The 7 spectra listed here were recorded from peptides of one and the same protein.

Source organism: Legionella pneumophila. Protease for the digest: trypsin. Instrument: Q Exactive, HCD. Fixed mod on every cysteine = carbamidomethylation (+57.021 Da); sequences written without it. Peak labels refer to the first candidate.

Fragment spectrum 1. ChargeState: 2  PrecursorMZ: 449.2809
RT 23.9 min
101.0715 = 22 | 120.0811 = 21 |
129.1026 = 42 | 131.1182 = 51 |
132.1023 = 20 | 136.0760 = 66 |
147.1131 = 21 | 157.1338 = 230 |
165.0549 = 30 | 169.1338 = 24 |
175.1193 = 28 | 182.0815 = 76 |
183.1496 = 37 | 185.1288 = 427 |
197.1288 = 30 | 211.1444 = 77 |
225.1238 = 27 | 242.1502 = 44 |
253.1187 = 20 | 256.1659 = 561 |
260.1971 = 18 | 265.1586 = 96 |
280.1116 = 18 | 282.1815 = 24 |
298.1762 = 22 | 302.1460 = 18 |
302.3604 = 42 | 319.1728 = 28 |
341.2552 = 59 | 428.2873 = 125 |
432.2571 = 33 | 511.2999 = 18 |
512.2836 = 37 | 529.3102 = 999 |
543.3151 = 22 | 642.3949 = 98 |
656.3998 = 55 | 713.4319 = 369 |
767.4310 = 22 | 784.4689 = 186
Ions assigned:
| m/z | ion |
|---|---|
| 175.1193 | y1 +R |
| 319.1728 | y3 +SG |
| 432.2571 | y4 +I |
| 529.3102 | y5 +P |
| 265.1586 | y5(2+) |
| 642.3949 | y6 +L |
| 713.4319 | y7 +A |
| 784.4689 | y8 +A |
| 185.1288 | b2 +IA |
| 256.1659 | b3 +A |
| 302.1460 | y3-17 |
| 511.2999 | y5-18 |
| 512.2836 | y5-17 |
| 157.1338 | a2 |
| 183.1496 | internal LP-28 |
| 211.1444 | internal LP |
| 282.1815 | internal ALP |
| 298.1762 | internal PIS |
Call: IAALPISGR
ID confidence: 99%
Next best: -

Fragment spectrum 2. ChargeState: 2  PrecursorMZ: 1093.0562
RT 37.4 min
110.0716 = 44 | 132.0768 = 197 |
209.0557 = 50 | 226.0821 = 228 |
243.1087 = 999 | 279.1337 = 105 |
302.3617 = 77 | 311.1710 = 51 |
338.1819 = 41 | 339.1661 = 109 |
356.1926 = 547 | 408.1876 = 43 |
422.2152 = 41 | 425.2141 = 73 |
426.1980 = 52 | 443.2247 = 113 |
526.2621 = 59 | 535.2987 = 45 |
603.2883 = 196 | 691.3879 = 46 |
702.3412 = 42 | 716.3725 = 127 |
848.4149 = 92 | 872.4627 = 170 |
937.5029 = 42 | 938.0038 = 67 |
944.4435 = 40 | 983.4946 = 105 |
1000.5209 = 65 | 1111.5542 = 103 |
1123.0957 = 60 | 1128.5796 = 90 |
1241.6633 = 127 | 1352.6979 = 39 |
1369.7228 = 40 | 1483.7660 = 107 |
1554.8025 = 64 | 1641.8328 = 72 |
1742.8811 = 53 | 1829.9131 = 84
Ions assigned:
| m/z | ion |
|---|---|
| 603.2883 | y5 |
| 716.3725 | y6 +L |
| 872.4627 | y8 +GV |
| 1000.5209 | y9 +Q |
| 1128.5796 | y10 +Q |
| 1241.6633 | y11 +L |
| 1369.7228 | y12 +Q |
| 1483.7660 | y13 +N |
| 1554.8025 | y14 +A |
| 1641.8328 | y15 +S |
| 1742.8811 | y16 +T |
| 1829.9131 | y17 +S |
| 243.1087 | b2 +NQ |
| 356.1926 | b3 +L |
| 443.2247 | b4 +S |
| 702.3412 | b7 +TSA |
| 944.4435 | b9 +NQ |
| 983.4946 | y9-17 |
| 1111.5542 | y10-17 |
| 1352.6979 | y12-17 |
| 226.0821 | b2-17 |
| 338.1819 | b3-18 |
| 339.1661 | b3-17 |
| 425.2141 | b4-18 |
| 426.1980 | b4-17 |
| 526.2621 | b5-18 |
| 422.2152 | internal LHGN |
| 110.0716 | imm. H |
Call: NQLSTSANQLQQGVLHGNLY
ID confidence: 99%
Next best: -

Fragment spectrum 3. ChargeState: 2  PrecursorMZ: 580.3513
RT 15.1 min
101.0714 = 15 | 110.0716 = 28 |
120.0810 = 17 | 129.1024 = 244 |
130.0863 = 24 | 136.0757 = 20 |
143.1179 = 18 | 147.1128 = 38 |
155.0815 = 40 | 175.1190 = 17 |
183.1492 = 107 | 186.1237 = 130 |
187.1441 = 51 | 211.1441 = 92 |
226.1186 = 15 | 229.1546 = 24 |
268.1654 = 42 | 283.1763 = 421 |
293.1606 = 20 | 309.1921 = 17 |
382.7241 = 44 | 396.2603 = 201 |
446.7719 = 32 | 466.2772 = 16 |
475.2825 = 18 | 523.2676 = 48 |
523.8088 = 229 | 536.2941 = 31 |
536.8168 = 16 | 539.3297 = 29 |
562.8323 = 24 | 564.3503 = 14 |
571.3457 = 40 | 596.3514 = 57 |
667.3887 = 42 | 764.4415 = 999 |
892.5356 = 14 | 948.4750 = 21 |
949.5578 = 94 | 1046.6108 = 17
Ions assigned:
| m/z | ion |
|---|---|
| 229.1546 | y2 +PL |
| 539.3297 | y5 +PGR |
| 596.3514 | y6 +G |
| 667.3887 | y7 +A |
| 764.4415 | y8 +P |
| 382.7241 | y8(2+) |
| 892.5356 | y9 +K |
| 446.7719 | y9(2+) |
| 949.5578 | y10 +G |
| 475.2825 | y10(2+) |
| 1046.6108 | y11 +P |
| 523.8088 | y11(2+) |
| 211.1441 | b2 +LP |
| 268.1654 | b3 +G |
| 396.2603 | b4 +K |
| 564.3503 | b6 +PA |
| 466.2772 | b10(2+) |
| 183.1492 | a2 |
| 571.3457 | precursor-18(2+) |
| 155.0815 | internal PG |
| 186.1237 | internal GK |
| 226.1186 | internal PAG |
| 283.1763 | internal PGK |
| 536.2941 | internal PAGPGR |
Call: LPGKPAGPGRPL
ID confidence: 99%
Next best: -

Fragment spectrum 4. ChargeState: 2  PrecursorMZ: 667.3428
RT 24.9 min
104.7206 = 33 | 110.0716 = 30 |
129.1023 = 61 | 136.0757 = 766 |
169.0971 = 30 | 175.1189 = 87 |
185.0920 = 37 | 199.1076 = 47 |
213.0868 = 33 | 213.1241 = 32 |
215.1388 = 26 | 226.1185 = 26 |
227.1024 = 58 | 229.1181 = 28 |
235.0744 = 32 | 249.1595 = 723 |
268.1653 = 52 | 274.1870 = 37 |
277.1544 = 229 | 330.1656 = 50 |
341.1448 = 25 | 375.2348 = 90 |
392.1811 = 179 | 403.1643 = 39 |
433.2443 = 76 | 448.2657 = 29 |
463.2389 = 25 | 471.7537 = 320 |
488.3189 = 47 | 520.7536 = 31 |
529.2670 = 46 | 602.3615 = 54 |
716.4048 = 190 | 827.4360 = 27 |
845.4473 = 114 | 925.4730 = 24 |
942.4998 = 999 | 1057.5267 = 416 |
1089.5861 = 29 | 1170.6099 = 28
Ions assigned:
| m/z | ion |
|---|---|
| 175.1189 | y1 +R |
| 274.1870 | y2 +V |
| 375.2348 | y3 +T |
| 488.3189 | y4 +L |
| 602.3615 | y5 +N |
| 716.4048 | y6 +N |
| 845.4473 | y7 +E |
| 942.4998 | y8 +P |
| 471.7537 | y8(2+) |
| 1057.5267 | y9 +D |
| 529.2670 | y9(2+) |
| 1170.6099 | y10 +L |
| 277.1544 | b2 +YL |
| 392.1811 | b3 +D |
| 827.4360 | y7-18 |
| 925.4730 | y8-17 |
| 463.2389 | y8-17(2+) |
| 520.7536 | y9-17(2+) |
| 249.1595 | a2 |
| 185.0920 | internal DP-28 |
| 199.1076 | internal PE-28 |
| 213.0868 | internal DP |
| 215.1388 | internal LT |
| 227.1024 | internal PE |
| 229.1181 | internal LD |
| 341.1448 | internal PEN |
| 136.0757 | imm. Y |
Call: YLDPENNLTVR
ID confidence: 99%
Next best: -

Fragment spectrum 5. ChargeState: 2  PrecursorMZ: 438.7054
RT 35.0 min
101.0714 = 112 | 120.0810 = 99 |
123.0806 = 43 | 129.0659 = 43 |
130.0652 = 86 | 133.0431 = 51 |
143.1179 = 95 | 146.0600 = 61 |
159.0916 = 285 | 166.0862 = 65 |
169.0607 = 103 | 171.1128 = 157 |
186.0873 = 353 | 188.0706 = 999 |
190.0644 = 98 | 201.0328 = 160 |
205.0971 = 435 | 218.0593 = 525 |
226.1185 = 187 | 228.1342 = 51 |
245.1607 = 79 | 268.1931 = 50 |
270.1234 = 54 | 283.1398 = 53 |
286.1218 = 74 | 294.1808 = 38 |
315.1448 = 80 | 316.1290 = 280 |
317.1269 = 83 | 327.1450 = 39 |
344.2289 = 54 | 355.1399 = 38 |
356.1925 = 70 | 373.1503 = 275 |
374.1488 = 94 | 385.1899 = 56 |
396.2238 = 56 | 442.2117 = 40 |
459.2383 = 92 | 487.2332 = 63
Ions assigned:
| m/z | ion |
|---|---|
| 205.0971 | y1 +W |
| 218.0593 | b2 +GC |
| 317.1269 | b3 +V |
| 374.1488 | b4 +G |
| 487.2332 | b5 +L |
| 315.1448 | y2-18 |
| 316.1290 | y2-17 |
| 373.1503 | y3-17 |
| 190.0644 | a2 |
| 459.2383 | a5 |
| 228.1342 | internal GLG |
| 356.1925 | internal GLGQ |
| 101.0714 | imm. Q |
| 133.0431 | imm. C(cam) |
| 159.0916 | imm. W |
Call: GCVGLGQW
ID confidence: 99%
Next best: -

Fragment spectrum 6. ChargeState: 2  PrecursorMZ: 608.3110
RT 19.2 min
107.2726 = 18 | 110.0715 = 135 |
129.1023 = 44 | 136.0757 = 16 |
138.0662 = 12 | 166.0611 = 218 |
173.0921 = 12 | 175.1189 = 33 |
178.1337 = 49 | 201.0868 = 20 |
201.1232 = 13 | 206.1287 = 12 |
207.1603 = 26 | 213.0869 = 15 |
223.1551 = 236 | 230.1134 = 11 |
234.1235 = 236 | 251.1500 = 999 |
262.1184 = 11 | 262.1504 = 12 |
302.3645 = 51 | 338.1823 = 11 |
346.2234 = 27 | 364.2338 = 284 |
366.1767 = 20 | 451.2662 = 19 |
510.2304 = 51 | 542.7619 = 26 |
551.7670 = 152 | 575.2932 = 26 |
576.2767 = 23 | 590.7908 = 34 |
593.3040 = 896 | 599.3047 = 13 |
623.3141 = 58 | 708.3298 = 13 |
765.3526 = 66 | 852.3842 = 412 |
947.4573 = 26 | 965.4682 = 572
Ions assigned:
| m/z | ion |
|---|---|
| 175.1189 | y1 +R |
| 262.1504 | y2 +S |
| 593.3040 | y5 +PSF |
| 708.3298 | y6 +D |
| 765.3526 | y7 +G |
| 852.3842 | y8 +S |
| 965.4682 | y9 +L |
| 551.7670 | y10(2+) +H |
| 251.1500 | b2 +LH |
| 364.2338 | b3 +L |
| 451.2662 | b4 +S |
| 623.3141 | b6 +GD |
| 575.2932 | y5-18 |
| 576.2767 | y5-17 |
| 947.4573 | y9-18 |
| 542.7619 | y10-18(2+) |
| 346.2234 | b3-18 |
| 223.1551 | a2 |
| 599.3047 | precursor-18(2+) |
| 201.1232 | internal LS |
| 213.0869 | internal DP |
| 338.1823 | internal HLS |
| 110.0715 | imm. H |
Call: LHLSGDPSFSR
ID confidence: 99%
Next best: -

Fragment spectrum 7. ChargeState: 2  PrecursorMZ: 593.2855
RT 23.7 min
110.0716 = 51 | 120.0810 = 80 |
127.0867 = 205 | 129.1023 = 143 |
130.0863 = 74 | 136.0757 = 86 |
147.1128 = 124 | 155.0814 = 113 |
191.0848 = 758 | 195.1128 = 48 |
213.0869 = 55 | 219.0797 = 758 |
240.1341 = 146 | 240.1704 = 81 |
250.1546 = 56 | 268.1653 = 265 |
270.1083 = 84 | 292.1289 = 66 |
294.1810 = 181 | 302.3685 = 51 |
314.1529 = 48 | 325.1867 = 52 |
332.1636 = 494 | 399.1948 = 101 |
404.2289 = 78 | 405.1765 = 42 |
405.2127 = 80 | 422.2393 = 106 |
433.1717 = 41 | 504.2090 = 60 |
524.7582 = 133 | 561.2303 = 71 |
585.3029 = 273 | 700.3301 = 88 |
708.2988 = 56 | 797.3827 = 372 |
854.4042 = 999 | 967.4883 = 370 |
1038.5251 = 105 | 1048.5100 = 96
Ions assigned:
| m/z | ion |
|---|---|
| 147.1128 | y1 +K |
| 294.1810 | y2 +F |
| 422.2393 | y3 +Q |
| 585.3029 | y4 +Y |
| 700.3301 | y5 +D |
| 797.3827 | y6 +P |
| 399.1948 | y6(2+) |
| 854.4042 | y7 +G |
| 967.4883 | y8 +L |
| 1038.5251 | y9 +A |
| 219.0797 | b2 +M[+15.9949]A |
| 332.1636 | b3 +L |
| 129.1023 | y1-18 |
| 130.0863 | y1-17 |
| 404.2289 | y3-18 |
| 405.2127 | y3-17 |
| 155.0814 | b2-64 |
| 268.1653 | b3-64 |
| 314.1529 | b3-18 |
| 325.1867 | b4-64 |
| 191.0848 | a2 |
| 213.0869 | internal PD |
| 270.1083 | internal GPD |
| 292.1289 | internal YQ |
| 433.1717 | internal GPDY |
| 504.2090 | internal PDYQ |
| 120.0810 | imm. F |
| 136.0757 | imm. Y |
Call: M[+15.9949]ALGPDYQFK
ID confidence: 99%
Next best: -

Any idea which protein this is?
D-alanyl-D-alanine carboxypeptidase (dacB, A0A128MI71).

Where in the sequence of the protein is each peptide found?
MALGPDYQFK (78-87), NQLSTSANQLQQGVLHGNLY (88-107), LHLSGDPSFSR (108-118), YLDPENNLTVR (224-234), GCVGLGQW (235-242), IAALPISGR (389-397), LPGKPAGPGRPL (448-459).

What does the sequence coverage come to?
81 of the 597 residues, or 14%.